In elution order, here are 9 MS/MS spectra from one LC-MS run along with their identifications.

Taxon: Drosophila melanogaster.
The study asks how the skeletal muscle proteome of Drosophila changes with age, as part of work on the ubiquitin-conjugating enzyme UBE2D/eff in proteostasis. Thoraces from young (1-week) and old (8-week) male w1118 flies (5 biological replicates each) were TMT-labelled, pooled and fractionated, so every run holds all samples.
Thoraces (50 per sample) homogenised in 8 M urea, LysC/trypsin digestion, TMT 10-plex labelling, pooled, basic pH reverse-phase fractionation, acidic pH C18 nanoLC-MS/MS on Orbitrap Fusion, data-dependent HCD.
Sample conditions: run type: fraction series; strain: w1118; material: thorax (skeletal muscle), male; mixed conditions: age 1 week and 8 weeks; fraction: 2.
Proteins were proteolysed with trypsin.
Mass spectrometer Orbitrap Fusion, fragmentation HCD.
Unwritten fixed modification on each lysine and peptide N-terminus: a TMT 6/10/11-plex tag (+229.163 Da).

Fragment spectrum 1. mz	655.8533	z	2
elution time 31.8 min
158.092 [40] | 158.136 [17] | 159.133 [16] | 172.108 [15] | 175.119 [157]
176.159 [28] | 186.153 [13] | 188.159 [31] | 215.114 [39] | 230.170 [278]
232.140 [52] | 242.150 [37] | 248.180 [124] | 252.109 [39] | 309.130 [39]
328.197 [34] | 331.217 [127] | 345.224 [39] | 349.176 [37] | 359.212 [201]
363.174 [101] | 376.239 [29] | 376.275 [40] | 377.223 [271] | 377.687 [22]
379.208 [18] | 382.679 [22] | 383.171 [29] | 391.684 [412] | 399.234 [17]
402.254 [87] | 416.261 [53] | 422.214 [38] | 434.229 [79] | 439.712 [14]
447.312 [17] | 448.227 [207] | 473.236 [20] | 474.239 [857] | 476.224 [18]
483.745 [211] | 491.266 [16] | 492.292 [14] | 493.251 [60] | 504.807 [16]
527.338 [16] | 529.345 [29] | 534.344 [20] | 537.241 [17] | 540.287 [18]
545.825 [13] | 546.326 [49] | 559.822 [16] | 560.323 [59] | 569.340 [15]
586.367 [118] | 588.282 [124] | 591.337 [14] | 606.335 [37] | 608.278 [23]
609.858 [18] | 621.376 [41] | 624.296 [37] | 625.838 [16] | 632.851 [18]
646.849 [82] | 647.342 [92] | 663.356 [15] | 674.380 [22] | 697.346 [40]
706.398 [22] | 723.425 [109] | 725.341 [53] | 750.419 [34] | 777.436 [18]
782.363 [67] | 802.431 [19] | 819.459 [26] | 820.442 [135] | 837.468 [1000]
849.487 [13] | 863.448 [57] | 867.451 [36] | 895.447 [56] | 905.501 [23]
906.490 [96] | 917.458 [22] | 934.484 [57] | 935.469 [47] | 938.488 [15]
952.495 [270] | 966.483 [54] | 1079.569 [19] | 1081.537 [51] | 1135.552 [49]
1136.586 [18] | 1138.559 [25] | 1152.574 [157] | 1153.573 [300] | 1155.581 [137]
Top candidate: EDNHGLALGR [very strong, 99%]
Molecular formula: C52[13C]4H92N17[15N]O18
Error: -1.6 ppm
Source protein: Delta-1-pyrroline-5-carboxylate synthase (P5CS, Q9VNW6)
Residues: 71-80
Organism: Drosophila melanogaster
Marked peaks:
* 175.119 = y1+
* 232.140 = y2+
* 345.224 = y3+
* 416.261 = y4+
* 529.345 = y5+
* 586.367 = y6+
* 723.425 = y7+
* 837.468 = y8+
* 952.495 = y9+
* 359.212 = b1+
* 474.239 = b2+
* 588.282 = b3+
* 725.341 = b4+
* 782.363 = b5+
* 391.684 = b5++
* 895.447 = b6+
* 448.227 = b6++
* 966.483 = b7+
* 483.745 = b7++
* 1079.569 = b8+
* 540.287 = b8++
* 1136.586 = b9+
* 158.092 = y1-NH3+
* 215.114 = y2-NH3+
* 328.197 = y3-NH3+
* 399.234 = y4-NH3+
* 569.340 = y6-NH3+
* 706.398 = y7-NH3+
* 820.442 = y8-NH3+
* 934.484 = y9-H2O+
* 935.469 = y9-NH3+
* 382.679 = b5-H2O++
* 383.171 = b5-NH3++
* 439.712 = b6-NH3++
* 331.217 = a1+
* 697.346 = a4+
* 867.451 = a6+
* 938.488 = a7+
* 646.849 = precursor-H2O++
* 647.342 = precursor-NH3++
* 242.150 = int GLA
* 252.109 = int NH
* 309.130 = int NHG
* 379.208 = int HGLA
* 422.214 = int NHGL
* 230.170 = tag ion

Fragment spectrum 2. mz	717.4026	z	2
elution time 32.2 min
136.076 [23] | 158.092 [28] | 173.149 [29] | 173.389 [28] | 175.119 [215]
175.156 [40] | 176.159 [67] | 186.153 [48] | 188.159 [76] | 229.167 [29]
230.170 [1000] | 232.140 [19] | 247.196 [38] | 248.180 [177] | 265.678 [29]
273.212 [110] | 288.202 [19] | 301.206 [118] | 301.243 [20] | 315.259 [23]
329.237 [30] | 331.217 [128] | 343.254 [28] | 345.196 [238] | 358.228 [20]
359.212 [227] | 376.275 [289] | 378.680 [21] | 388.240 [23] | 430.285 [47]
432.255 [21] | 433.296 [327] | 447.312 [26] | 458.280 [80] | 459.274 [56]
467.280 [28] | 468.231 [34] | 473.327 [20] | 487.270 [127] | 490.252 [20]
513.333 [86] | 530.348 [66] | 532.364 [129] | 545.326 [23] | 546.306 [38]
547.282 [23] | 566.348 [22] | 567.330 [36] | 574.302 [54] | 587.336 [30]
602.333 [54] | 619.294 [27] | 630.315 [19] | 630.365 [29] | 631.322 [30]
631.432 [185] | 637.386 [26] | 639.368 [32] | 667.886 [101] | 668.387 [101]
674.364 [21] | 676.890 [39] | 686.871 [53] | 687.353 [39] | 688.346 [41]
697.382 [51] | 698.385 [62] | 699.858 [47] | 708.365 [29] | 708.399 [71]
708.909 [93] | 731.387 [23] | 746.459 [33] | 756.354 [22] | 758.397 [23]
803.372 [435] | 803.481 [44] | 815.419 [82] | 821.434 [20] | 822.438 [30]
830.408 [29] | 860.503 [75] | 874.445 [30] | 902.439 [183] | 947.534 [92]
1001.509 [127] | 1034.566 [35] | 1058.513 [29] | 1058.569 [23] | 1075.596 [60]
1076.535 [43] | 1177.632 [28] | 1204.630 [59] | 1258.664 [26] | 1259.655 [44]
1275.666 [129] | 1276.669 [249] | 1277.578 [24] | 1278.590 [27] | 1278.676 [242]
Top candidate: EQSGGDVVGK [very strong, 99%]
Molecular formula: C55[13C]8H106N14[15N]2O21
Error: -1.5 ppm
Source protein: Transcriptional regulator ATRX homolog (XNP, Q9GQN5)
Residues: 752-761
Organism: Drosophila melanogaster
Marked peaks:
* 376.275 = y1+
* 433.296 = y2+
* 532.364 = y3+
* 631.432 = y4+
* 746.459 = y5+
* 803.481 = y6+
* 860.503 = y7+
* 947.534 = y8+
* 1075.596 = y9+
* 359.212 = b1+
* 487.270 = b2+
* 574.302 = b3+
* 631.322 = b4+
* 688.346 = b5+
* 803.372 = b6+
* 902.439 = b7+
* 1001.509 = b8+
* 1058.569 = y9-NH3+
* 331.217 = a1+
* 459.274 = a2+
* 546.306 = a3+
* 874.445 = a7+
* 708.399 = precursor-H2O++
* 230.170 = tag ion

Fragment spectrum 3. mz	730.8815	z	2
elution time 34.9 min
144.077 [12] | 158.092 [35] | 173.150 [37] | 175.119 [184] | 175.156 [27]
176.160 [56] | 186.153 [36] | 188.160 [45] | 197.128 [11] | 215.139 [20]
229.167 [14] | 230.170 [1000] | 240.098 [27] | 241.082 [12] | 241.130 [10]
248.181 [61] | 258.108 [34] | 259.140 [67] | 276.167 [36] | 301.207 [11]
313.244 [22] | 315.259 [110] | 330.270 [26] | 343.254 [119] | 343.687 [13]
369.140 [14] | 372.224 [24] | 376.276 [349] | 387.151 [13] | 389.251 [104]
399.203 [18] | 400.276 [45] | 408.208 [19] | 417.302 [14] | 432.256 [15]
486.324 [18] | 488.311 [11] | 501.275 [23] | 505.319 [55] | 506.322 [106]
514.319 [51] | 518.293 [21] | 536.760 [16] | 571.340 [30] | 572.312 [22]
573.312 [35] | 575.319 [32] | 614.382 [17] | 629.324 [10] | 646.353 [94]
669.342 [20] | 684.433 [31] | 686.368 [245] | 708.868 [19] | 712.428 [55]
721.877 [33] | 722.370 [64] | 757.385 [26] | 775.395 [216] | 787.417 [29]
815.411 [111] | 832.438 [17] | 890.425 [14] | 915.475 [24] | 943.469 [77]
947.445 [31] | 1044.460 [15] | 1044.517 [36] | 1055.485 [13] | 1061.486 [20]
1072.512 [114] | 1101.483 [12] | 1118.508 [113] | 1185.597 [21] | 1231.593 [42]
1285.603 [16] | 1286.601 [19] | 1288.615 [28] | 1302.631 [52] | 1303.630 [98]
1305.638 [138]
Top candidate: LGNGDEQELTR [very strong, 99%]
Molecular formula: C57[13C]4H102N17[15N]O23
Error: +1.0 ppm
Marked peaks:
* 175.119 = y1+
* 276.167 = y2+
* 389.251 = y3+
* 518.293 = y4+
* 646.353 = y5+
* 775.395 = y6+
* 890.425 = y7+
* 947.445 = y8+
* 1061.486 = y9+
* 1118.508 = y10+
* 343.254 = b1+
* 400.276 = b2+
* 514.319 = b3+
* 571.340 = b4+
* 686.368 = b5+
* 815.411 = b6+
* 943.469 = b7+
* 1072.512 = b8+
* 1185.597 = b9+
* 158.092 = y1-NH3+
* 259.140 = y2-NH3+
* 372.224 = y3-NH3+
* 629.324 = y5-NH3+
* 757.385 = y6-H2O+
* 1044.460 = y9-NH3+
* 1101.483 = y10-NH3+
* 669.342 = b5-NH3+
* 1055.485 = b8-NH3+
* 315.259 = a1+
* 486.324 = a3+
* 787.417 = a6+
* 915.475 = a7+
* 1044.517 = a8+
* 721.877 = precursor-H2O++
* 722.370 = precursor-NH3++
* 197.128 = int LT-H2O
* 215.139 = int LT
* 240.098 = int EQ-H2O
* 258.108 = int EQ
* 369.140 = int EQE-H2O
* 387.151 = int EQE
* 230.170 = tag ion

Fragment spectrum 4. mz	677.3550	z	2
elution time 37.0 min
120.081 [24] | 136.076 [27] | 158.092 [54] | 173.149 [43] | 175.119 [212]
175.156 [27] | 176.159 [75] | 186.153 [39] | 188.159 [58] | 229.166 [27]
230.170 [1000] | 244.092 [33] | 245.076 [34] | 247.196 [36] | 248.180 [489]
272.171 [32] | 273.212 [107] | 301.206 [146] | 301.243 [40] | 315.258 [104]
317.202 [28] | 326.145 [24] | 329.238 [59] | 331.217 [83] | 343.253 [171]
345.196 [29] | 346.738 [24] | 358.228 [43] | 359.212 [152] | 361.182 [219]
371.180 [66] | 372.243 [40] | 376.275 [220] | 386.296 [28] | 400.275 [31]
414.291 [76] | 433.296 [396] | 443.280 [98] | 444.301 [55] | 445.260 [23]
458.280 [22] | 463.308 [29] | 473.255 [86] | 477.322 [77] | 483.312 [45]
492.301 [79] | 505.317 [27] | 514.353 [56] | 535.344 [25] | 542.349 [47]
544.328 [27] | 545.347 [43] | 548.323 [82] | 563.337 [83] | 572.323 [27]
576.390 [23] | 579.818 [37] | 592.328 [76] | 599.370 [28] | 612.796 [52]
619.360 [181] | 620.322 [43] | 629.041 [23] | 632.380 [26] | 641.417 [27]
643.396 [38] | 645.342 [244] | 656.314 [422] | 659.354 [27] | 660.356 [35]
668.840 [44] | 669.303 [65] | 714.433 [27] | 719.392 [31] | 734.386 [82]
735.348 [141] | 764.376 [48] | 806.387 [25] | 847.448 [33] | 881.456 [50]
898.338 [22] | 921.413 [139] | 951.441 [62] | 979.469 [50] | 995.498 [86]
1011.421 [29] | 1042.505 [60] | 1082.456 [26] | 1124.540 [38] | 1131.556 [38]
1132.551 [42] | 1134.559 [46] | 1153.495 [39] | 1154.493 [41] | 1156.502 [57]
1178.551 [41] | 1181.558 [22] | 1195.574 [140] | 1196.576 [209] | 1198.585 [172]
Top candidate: ENFDADGK [very strong, 99%]
Molecular formula: C53[13C]8H94N12[15N]2O20
Error: -1.7 ppm
Marked peaks:
* 376.275 = y1+
* 433.296 = y2+
* 548.323 = y3+
* 619.360 = y4+
* 734.386 = y5+
* 881.456 = y6+
* 995.498 = y7+
* 359.212 = b1+
* 473.255 = b2+
* 620.322 = b3+
* 735.348 = b4+
* 806.387 = b5+
* 921.413 = b6+
* 331.217 = a1+
* 445.260 = a2+
* 592.328 = a3+
* 668.840 = precursor-NH3++
* 244.092 = int ADG
* 120.081 = imm. F
* 230.170 = tag ion

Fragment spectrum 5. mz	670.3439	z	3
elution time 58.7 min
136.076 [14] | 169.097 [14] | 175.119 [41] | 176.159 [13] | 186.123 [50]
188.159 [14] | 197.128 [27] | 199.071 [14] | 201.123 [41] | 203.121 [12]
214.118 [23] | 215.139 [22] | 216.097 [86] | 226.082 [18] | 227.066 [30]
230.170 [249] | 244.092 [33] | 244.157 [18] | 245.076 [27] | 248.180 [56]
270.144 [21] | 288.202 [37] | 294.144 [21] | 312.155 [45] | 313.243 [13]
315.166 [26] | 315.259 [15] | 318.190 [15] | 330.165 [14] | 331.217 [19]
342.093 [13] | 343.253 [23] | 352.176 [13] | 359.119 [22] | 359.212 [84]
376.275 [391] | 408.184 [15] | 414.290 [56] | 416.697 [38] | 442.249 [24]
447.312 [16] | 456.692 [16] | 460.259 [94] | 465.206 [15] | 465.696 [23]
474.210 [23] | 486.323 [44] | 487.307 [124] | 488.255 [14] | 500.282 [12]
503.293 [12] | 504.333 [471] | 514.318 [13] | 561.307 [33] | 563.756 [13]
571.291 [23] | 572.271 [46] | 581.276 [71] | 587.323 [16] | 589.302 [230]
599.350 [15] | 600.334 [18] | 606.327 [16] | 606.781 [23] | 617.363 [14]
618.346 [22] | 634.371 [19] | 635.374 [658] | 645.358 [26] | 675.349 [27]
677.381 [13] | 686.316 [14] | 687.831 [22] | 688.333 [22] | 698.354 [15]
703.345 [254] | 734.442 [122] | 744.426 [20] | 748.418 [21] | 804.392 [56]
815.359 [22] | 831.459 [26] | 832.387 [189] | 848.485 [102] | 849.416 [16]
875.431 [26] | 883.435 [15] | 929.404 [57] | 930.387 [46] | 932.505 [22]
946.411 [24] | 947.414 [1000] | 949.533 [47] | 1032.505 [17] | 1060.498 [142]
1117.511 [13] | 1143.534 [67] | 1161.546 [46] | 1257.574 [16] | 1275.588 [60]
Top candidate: ETENEDLTNVMQK [very strong, 99%]
Molecular formula: C78[13C]8H143N19[15N]2O31S
Error: -4.5 ppm
Source protein: GH01576p (msk, Q86NK4)
Residues: 554-566
Organism: Drosophila melanogaster
Marked peaks:
* 376.275 = y1+
* 504.333 = y2+
* 635.374 = y3+
* 318.190 = y3++
* 734.442 = y4+
* 848.485 = y5+
* 949.533 = y6+
* 359.212 = b1+
* 460.259 = b2+
* 589.302 = b3+
* 703.345 = b4+
* 832.387 = b5+
* 947.414 = b6+
* 1060.498 = b7+
* 1161.546 = b8+
* 1275.588 = b9+
* 486.323 = y2-H2O+
* 487.307 = y2-NH3+
* 244.157 = y2-NH3++
* 617.363 = y3-H2O+
* 618.346 = y3-NH3+
* 831.459 = y5-NH3+
* 932.505 = y6-NH3+
* 442.249 = b2-H2O+
* 571.291 = b3-H2O+
* 686.316 = b4-NH3+
* 815.359 = b5-NH3+
* 929.404 = b6-H2O+
* 930.387 = b6-NH3+
* 1143.534 = b8-H2O+
* 1257.574 = b9-H2O+
* 331.217 = a1+
* 561.307 = a3+
* 675.349 = a4+
* 804.392 = a5+
* 1032.505 = a7+
* 186.123 = int NV-CO
* 197.128 = int LT-H2O
* 214.118 = int NV
* 215.139 = int LT
* 216.097 = int TN
* 226.082 = int EN-H2O
* 227.066 = int ED-H2O
* 244.092 = int EN
* 245.076 = int ED
* 312.155 = int DLT-H2O
* 315.166 = int TNV
* 330.165 = int DLT
* 359.119 = int NED
* 230.170 = tag ion

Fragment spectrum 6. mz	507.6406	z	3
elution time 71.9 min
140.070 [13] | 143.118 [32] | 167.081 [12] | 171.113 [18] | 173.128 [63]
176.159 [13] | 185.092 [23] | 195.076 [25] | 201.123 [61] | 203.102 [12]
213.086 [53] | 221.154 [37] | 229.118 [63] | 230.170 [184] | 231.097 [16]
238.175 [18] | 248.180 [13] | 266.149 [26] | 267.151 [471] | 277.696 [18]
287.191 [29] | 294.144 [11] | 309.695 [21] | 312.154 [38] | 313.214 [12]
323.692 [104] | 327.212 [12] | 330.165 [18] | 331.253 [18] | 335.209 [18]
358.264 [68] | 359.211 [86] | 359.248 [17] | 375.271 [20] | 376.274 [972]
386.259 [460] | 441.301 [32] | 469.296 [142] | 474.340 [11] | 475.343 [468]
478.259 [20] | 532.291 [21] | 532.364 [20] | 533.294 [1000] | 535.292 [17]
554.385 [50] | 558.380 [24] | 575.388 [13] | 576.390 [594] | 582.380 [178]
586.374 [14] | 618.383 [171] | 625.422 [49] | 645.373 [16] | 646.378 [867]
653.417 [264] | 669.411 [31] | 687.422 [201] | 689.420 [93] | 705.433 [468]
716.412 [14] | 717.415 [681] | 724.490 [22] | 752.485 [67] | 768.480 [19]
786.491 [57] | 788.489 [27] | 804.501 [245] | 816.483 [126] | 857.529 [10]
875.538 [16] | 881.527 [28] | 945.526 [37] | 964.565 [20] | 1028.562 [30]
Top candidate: GVM(ox)LAVETVK [very strong, 99%]
Molecular formula: C62[13C]8H123N13[15N]2O19S
Error: -3.3 ppm
Source protein: Heat shock protein 60A (Hsp60A, O02649)
Residues: 139-148
Organism: Drosophila melanogaster
Marked peaks:
* 376.274 = y1+
* 475.343 = y2+
* 238.175 = y2++
* 576.390 = y3+
* 705.433 = y4+
* 804.501 = y5+
* 875.538 = y6+
* 287.191 = b1+
* 386.259 = b2+
* 533.294 = b3+
* 646.378 = b4+
* 717.415 = b5+
* 816.483 = b6+
* 945.526 = b7+
* 359.248 = y1-NH3+
* 558.380 = y3-H2O+
* 687.422 = y4-H2O+
* 786.491 = y5-H2O+
* 857.529 = y6-H2O+
* 469.296 = b3-CH4SO+
* 582.380 = b4-CH4SO+
* 653.417 = b5-CH4SO+
* 752.485 = b6-CH4SO+
* 881.527 = b7-CH4SO+
* 1028.562 = b8-H2O+
* 358.264 = a2+
* 618.383 = a4+
* 689.420 = a5+
* 788.489 = a6+
* 143.118 = int AV-CO
* 171.113 = int AV
* 173.128 = int TV-CO
* 201.123 = int TV
* 203.102 = int ET-CO
* 213.086 = int ET-H2O
* 229.118 = int VE
* 231.097 = int ET
* 312.154 = int VET-H2O
* 330.165 = int VET
* 230.170 = tag ion

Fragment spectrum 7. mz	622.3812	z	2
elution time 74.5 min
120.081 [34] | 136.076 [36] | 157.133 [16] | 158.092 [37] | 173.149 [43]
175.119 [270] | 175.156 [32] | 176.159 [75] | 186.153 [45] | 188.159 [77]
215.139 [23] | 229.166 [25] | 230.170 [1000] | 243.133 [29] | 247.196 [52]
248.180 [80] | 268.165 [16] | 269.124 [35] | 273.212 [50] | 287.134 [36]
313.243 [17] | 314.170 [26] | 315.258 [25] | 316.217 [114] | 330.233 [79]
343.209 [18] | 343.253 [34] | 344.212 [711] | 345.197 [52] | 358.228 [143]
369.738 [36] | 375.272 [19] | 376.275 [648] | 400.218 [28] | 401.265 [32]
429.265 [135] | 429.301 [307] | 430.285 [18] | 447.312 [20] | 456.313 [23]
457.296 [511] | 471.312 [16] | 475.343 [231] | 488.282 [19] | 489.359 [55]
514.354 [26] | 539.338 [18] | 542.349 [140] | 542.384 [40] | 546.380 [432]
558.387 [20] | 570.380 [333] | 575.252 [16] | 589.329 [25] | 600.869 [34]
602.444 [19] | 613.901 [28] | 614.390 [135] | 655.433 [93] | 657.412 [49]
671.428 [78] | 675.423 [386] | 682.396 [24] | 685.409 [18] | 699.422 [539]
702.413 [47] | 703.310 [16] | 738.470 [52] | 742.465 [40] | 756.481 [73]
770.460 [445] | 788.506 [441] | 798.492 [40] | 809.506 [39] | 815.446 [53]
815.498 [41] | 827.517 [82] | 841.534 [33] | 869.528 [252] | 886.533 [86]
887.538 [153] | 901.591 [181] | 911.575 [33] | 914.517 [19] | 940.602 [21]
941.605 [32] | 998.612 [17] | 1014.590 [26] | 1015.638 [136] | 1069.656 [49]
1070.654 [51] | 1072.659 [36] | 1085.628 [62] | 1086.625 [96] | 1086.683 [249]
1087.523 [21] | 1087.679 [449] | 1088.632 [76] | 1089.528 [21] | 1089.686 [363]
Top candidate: QAILTALER [strong, 90%]
Molecular formula: C52[13C]4H99N14[15N]O16
Error: -1.6 ppm
Source protein: Conserved oligomeric Golgi complex subunit 1 (Cog1, Q9VGC3)
Residues: 189-197
Organism: Drosophila melanogaster
Marked peaks:
* 175.119 = y1+
* 488.282 = y4+
* 589.329 = y5+
* 702.413 = y6+
* 815.498 = y7+
* 886.533 = y8+
* 358.228 = b1+
* 429.265 = b2+
* 542.349 = b3+
* 655.433 = b4+
* 756.481 = b5+
* 827.517 = b6+
* 940.602 = b7+
* 158.092 = y1-NH3+
* 287.134 = y2-NH3+
* 400.218 = y3-NH3+
* 738.470 = b5-H2O+
* 809.506 = b6-H2O+
* 330.233 = a1+
* 514.354 = a3+
* 230.170 = tag ion

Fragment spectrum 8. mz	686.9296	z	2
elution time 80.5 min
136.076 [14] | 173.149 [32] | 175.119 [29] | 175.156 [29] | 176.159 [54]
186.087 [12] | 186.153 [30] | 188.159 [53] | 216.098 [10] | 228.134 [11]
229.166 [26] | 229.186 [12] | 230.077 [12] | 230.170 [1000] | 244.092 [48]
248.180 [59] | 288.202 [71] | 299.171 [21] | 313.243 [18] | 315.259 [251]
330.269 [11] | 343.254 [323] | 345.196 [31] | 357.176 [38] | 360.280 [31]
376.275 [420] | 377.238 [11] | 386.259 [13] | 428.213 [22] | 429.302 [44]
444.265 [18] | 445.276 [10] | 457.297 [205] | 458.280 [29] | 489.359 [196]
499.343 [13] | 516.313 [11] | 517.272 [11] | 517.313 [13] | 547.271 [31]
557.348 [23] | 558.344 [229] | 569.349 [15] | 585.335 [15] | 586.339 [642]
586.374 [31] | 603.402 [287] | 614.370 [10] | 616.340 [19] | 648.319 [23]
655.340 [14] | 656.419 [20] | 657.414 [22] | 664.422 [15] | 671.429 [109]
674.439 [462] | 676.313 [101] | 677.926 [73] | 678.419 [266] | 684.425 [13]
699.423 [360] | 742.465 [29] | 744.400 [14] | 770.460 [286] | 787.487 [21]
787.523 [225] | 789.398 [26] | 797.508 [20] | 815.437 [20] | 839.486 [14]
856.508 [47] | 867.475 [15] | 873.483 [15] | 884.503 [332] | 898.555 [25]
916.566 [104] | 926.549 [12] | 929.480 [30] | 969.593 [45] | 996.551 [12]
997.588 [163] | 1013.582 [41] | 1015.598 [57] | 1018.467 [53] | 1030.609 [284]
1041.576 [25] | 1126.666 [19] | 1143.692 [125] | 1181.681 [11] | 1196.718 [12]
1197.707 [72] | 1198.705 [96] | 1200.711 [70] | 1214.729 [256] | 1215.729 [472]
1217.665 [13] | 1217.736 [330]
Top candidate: LNEIANLK [very strong, 99%]
Molecular formula: C56[13C]8H111N13[15N]2O17
Error: -3.3 ppm
Source protein: RH45712p (dokb, Q9VU75)
Residues: 121-128
Organism: Drosophila melanogaster
Marked peaks:
* 376.275 = y1+
* 489.359 = y2+
* 603.402 = y3+
* 674.439 = y4+
* 787.523 = y5+
* 916.566 = y6+
* 1030.609 = y7+
* 343.254 = b1+
* 457.297 = b2+
* 586.339 = b3+
* 699.423 = b4+
* 770.460 = b5+
* 884.503 = b6+
* 997.588 = b7+
* 586.374 = y3-NH3+
* 657.414 = y4-NH3+
* 898.555 = y6-H2O+
* 1013.582 = y7-NH3+
* 867.475 = b6-NH3+
* 315.259 = a1+
* 429.302 = a2+
* 558.344 = a3+
* 671.429 = a4+
* 742.465 = a5+
* 856.508 = a6+
* 969.593 = a7+
* 677.926 = precursor-H2O++
* 678.419 = precursor-NH3++
* 186.087 = int AN
* 216.098 = int NE-CO
* 228.134 = int NL
* 244.092 = int NE
* 299.171 = int IAN
* 357.176 = int NEI
* 428.213 = int NEIA
* 230.170 = tag ion

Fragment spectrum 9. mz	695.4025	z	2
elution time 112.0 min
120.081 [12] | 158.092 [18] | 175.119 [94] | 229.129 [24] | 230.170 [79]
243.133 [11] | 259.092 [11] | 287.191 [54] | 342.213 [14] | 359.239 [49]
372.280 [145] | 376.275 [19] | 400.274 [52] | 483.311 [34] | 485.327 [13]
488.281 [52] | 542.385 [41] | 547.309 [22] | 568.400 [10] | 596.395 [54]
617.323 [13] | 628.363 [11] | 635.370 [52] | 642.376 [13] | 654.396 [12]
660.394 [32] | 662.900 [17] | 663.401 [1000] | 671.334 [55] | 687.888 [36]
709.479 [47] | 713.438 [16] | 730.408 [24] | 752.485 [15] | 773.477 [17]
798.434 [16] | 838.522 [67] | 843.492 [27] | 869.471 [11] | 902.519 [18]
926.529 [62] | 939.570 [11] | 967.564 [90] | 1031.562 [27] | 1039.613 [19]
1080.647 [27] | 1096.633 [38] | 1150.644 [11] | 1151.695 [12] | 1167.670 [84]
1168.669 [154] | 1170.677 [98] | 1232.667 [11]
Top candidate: GIM(ox)ILEELAR [very strong, 99%]
Molecular formula: C58[13C]4H109N14[15N]O18S
Error: +0.3 ppm
Source protein: Mitochondrial fission 1 protein (Fis1, B7YZT2)
Residues: 55-64
Organism: Drosophila melanogaster
Marked peaks:
* 175.119 = y1+
* 359.239 = y3+
* 488.281 = y4+
* 617.323 = y5+
* 730.408 = y6+
* 843.492 = y7+
* 287.191 = b1+
* 400.274 = b2+
* 547.309 = b3+
* 660.394 = b4+
* 773.477 = b5+
* 902.519 = b6+
* 1031.562 = b7+
* 158.092 = y1-NH3+
* 229.129 = y2-NH3+
* 342.213 = y3-NH3+
* 926.529 = y8-CH4SO+
* 1039.613 = y9-CH4SO+
* 483.311 = b3-CH4SO+
* 596.395 = b4-CH4SO+
* 642.376 = b4-H2O+
* 709.479 = b5-CH4SO+
* 838.522 = b6-CH4SO+
* 967.564 = b7-CH4SO+
* 1080.647 = b8-CH4SO+
* 372.280 = a2+
* 663.401 = precursor-CH4SO++
* 230.170 = tag ion